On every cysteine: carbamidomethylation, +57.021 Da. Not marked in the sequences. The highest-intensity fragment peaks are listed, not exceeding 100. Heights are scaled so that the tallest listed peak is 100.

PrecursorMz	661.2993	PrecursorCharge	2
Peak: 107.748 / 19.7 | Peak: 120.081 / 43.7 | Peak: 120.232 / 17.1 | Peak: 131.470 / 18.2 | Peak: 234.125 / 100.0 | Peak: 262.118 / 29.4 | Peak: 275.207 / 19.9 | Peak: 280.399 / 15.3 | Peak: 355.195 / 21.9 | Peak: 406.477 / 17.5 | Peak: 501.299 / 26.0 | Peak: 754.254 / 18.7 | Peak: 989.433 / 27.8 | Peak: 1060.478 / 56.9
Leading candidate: NFADDEEPEKK (90%)
PTMs: none; Chemical formula: C56H84N14O23; Matched intensity: 75%; Bond coverage: 4 of 10; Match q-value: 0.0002; From protein: 26S proteasome regulatory subunit 7 homolog (ASPBRDRAFT_168694, A0A1L9UVK0); Position in protein: 15-25; Taxon: Aspergillus brasiliensis; Order not fixed by the main ion series: N1-F2, D4-E7, P8-E9
Identified fragments: 234.125 a2; 1060.478 y9; 120.081 imm. F; 262.118 b2; 989.433 y8; 501.299 y4; 355.195 int. PEK; 275.207 y2

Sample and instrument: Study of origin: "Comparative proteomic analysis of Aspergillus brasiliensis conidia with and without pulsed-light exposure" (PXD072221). Species: Aspergillus brasiliensis CBS 101740. Experimental condition: strain: CBS 101740; material: conidia; treatment: untreated control; dose: 0 J/cm2. The proteins had been digested by trypsin. Instrument | Q Exactive HF.